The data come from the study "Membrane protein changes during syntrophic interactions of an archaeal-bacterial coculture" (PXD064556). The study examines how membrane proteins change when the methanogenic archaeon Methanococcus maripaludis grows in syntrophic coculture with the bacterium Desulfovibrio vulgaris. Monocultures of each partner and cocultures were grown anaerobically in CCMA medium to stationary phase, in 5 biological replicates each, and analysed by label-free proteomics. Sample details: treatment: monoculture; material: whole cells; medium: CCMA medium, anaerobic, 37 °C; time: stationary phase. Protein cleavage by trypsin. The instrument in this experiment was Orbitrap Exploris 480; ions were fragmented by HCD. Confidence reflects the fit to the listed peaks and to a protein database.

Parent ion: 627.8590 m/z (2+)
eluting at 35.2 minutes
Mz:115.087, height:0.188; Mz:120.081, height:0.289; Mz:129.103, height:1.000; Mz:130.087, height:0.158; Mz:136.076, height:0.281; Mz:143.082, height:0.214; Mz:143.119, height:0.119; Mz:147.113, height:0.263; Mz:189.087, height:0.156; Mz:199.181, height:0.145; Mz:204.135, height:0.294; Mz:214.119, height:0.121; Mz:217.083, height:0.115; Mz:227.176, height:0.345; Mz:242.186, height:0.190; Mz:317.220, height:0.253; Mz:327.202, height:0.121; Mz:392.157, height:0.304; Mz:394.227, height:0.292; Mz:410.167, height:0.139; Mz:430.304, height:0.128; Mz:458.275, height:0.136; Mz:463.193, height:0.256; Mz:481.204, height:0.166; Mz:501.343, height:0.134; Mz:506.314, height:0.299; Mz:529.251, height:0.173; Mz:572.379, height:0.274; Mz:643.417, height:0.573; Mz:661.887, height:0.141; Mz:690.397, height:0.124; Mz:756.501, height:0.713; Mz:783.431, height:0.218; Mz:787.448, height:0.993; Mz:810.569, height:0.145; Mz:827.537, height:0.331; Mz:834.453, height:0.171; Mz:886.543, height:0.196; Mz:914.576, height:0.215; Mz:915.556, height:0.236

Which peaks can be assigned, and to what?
{"y1 +K": 147.113, "y2 +G": 204.135, "y3 +I": 317.220, "y4 +I": 430.304, "y5 +A": 501.343, "y6 +A": 572.379, "y7 +A": 643.417, "y8 +L": 756.501, "y9 +A": 827.537, "y10 +S": 914.576, "y11(2+) +P": 506.314, "y1-H2O": 129.103, "y1-NH3": 130.087, "b5-H2O": 410.167, "b6-H2O": 481.204, "int. AAA": 214.119, "int. ALAA": 327.202}

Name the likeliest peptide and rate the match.
1. EGGPSALAAAIIGK | 99%

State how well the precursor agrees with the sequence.
Against the calculated m/z of 627.8563, the error is +4.4 ppm.

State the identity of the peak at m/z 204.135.
m/z 204.135 is assigned as y2, that is, the last 2 residues (GK), charge 1+.

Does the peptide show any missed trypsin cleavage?
There are none.